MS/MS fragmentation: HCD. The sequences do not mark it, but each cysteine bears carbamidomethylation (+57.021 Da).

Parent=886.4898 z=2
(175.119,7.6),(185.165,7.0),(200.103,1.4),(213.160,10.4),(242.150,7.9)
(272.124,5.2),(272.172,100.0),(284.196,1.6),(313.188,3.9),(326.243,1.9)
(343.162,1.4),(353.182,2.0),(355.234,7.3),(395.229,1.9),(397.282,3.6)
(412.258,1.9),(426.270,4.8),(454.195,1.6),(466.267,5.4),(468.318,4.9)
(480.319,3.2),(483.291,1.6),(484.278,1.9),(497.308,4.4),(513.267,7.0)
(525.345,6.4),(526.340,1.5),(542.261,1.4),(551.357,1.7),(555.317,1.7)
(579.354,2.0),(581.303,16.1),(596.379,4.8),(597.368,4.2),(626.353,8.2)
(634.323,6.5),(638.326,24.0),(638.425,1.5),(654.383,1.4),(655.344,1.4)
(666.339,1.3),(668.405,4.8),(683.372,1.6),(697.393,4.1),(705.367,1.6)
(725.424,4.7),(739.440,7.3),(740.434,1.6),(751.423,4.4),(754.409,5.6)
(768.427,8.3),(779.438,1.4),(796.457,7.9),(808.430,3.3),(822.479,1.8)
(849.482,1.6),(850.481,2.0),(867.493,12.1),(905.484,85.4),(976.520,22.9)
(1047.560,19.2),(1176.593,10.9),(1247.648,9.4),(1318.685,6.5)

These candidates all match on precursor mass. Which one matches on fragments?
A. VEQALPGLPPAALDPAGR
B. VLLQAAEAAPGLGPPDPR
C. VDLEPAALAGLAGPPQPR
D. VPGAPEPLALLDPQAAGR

It is B, VLLQAAEAAPGLGPPDPR. Ion types: b and y; matched: 1 for A, 18 for B, 3 for C and 1 for D.

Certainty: confident, 99%
Marked peaks:
175.119,y1
185.165,a2
200.103,int QA
213.160,b2
242.150,int LQ
272.124,int AAE
272.172,y2
313.188,int LQA
326.243,b3
343.162,int AAEA
355.234,int LLQ
426.270,int LLQA
525.345,b5
579.354,b6-NH3
581.303,y5
596.379,b6
638.326,y6
725.424,b7
779.438,b8-NH3
796.457,b8
808.430,y8
849.482,b9-H2O
867.493,b9
905.484,y9
976.520,y10
1047.560,y11
1176.593,y12
1247.648,y13
1318.685,y14